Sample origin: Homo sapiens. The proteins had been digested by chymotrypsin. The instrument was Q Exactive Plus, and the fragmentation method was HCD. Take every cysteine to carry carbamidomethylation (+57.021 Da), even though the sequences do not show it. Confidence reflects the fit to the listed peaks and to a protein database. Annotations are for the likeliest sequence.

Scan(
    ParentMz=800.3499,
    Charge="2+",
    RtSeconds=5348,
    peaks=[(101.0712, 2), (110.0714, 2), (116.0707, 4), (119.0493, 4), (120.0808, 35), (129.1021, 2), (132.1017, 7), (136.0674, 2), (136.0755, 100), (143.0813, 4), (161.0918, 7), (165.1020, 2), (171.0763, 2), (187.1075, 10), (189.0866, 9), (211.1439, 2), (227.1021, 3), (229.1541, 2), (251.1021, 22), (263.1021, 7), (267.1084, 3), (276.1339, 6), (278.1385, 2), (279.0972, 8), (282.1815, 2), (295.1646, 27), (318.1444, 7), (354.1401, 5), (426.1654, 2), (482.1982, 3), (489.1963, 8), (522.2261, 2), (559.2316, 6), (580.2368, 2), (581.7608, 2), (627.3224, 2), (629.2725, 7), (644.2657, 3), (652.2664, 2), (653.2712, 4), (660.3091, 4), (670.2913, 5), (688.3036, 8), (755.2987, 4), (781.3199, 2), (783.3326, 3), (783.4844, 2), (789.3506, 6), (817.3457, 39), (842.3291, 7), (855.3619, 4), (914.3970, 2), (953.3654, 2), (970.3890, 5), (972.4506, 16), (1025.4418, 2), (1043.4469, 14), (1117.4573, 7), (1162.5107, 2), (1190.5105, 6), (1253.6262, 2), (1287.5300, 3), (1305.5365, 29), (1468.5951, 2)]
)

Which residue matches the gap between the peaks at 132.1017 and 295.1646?
They sit 163.0629 apart, and that matches tyrosine (Y) (residue mass 163.0633).

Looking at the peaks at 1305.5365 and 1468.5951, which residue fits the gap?
Observed 163.0586, residue mass 163.0633, matched to tyrosine (Y).

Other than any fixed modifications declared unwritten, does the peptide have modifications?
No reportable modification.

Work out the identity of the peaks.
y1	132.1017
y2	295.1646
b2	189.0866
b6	688.3036
b7	817.3457
b8	914.3970
b9	1043.4469
b9²⁺	522.2261
b10	1190.5105
b11	1305.5365
b11²⁺	653.2712
b12	1468.5951
b2-H2O	171.0763
b3-H2O	318.1444
b6-H2O	670.2913
b11-H2O	1287.5300
b11-H2O²⁺	644.2657
a2	161.0918
a6	660.3091
a7	789.3506
a10	1162.5107
int(EP)	227.1021
int(DY-CO)	251.1021
int(FD)	263.1021
int(HE)	267.1084
int(FQ)	276.1339
int(DY)	279.0972
int(SHE)	354.1401
int(FDY)	426.1654
int(QSHE)	482.1982
int(PEFD)	489.1963
imm Q	101.0712
imm H	110.0714
imm F	120.0808
imm Y	136.0755

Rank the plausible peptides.
STFQSHEPEFDYL
Assignment confidence: 0.99

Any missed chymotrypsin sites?
3 altogether: after F3, F10 and Y12.